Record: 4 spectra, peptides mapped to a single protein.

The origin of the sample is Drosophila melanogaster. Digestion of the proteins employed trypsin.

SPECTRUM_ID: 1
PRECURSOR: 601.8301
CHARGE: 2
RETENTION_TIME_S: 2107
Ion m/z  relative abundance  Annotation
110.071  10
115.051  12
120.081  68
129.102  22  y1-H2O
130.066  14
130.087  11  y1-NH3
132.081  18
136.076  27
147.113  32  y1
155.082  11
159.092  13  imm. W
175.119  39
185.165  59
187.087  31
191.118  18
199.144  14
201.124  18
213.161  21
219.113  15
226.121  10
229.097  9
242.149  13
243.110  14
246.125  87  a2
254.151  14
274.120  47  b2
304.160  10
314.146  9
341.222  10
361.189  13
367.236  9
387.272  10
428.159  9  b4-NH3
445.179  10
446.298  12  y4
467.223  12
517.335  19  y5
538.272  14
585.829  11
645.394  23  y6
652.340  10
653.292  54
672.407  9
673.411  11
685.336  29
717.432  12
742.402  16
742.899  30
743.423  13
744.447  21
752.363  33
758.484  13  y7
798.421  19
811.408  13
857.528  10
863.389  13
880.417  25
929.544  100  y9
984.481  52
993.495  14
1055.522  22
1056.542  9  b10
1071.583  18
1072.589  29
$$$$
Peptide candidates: {"SWGNLQALSVK": "99%"}

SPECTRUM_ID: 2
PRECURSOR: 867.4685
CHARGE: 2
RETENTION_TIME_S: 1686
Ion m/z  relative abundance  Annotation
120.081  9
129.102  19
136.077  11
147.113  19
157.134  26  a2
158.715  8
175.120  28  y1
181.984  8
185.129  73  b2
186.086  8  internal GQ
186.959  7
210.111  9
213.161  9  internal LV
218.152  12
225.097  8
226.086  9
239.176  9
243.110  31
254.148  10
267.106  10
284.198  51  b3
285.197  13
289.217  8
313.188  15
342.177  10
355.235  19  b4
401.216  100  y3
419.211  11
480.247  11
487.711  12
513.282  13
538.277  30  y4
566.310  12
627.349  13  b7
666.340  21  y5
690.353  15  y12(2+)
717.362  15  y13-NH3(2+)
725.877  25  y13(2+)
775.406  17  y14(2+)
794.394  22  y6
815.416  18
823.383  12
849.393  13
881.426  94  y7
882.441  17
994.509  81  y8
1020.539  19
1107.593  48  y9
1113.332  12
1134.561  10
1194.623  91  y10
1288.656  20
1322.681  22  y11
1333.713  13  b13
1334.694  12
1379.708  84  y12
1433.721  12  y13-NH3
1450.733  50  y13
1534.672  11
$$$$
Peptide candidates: {"ALVAGQSLISQQHPER": "99%"}

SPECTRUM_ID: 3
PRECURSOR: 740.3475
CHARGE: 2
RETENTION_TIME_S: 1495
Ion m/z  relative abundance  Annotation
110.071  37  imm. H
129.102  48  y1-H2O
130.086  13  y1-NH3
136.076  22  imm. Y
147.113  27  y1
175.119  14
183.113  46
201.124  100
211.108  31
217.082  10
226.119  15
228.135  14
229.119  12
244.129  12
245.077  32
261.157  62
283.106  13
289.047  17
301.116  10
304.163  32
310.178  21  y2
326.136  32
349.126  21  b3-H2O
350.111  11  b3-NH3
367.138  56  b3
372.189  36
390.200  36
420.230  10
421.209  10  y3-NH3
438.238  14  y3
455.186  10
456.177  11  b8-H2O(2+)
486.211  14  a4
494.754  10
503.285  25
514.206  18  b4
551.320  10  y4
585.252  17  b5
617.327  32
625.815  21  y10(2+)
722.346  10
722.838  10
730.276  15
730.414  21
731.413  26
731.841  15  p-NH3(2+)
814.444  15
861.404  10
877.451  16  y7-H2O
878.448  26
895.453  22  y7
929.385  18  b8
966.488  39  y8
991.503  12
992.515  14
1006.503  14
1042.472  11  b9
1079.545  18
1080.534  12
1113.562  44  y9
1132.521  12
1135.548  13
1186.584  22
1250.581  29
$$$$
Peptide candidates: {"DNHFASEQLQYK": "99%"}

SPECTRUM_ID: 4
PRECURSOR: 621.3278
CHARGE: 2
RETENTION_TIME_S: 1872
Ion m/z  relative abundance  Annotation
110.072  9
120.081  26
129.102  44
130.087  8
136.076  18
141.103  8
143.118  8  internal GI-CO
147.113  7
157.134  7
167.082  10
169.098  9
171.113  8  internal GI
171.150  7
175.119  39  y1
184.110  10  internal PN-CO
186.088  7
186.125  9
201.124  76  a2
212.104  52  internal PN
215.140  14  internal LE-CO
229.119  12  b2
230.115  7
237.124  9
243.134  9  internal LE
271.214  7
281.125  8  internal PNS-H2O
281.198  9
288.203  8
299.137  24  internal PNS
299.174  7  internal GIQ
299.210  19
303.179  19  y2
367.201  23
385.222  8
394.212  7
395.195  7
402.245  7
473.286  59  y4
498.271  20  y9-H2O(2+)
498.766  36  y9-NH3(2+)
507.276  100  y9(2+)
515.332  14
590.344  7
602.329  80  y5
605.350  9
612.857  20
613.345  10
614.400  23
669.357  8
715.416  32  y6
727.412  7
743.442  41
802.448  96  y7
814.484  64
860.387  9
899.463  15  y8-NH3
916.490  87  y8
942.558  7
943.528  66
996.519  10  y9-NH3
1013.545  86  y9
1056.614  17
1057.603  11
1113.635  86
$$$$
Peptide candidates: {"DLPNSLEGIQR": "99%"}

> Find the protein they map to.
Karst, isoform E (kst, A8JNJ6).